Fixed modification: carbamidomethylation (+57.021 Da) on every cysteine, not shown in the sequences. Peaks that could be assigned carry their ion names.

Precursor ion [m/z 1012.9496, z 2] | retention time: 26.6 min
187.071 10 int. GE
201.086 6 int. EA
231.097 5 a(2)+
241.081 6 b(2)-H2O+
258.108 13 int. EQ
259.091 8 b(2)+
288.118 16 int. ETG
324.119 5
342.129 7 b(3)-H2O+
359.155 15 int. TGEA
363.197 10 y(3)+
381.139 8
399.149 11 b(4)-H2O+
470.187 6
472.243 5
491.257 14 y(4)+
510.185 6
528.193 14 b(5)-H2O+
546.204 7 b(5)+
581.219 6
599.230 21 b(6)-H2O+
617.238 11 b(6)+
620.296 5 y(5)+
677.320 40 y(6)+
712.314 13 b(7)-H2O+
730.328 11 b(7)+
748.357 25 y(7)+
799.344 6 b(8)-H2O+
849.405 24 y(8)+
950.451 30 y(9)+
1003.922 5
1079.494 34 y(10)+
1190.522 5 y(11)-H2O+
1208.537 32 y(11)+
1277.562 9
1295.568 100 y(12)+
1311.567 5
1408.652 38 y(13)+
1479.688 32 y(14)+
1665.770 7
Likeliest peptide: EETGEALSEETTAGEQSTR (99%)
PTMs: none; Chemical formula: C79H129N23O39; Theoretical neutral mass: 2023.8818 Da; Organism: Homo sapiens; Precursor neutral mass: 2023.885 Da; Stretches of unproven order: T3-E5, S17-R19

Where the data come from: The specimen is from Homo sapiens. Sample details: strain: K562; treatment: none (nuclear proteome); extract: nuclear extract, FASP digest; method: label-free, SAX fractionation; fraction: SAX pH 3. The peptide ions were fragmented by HCD.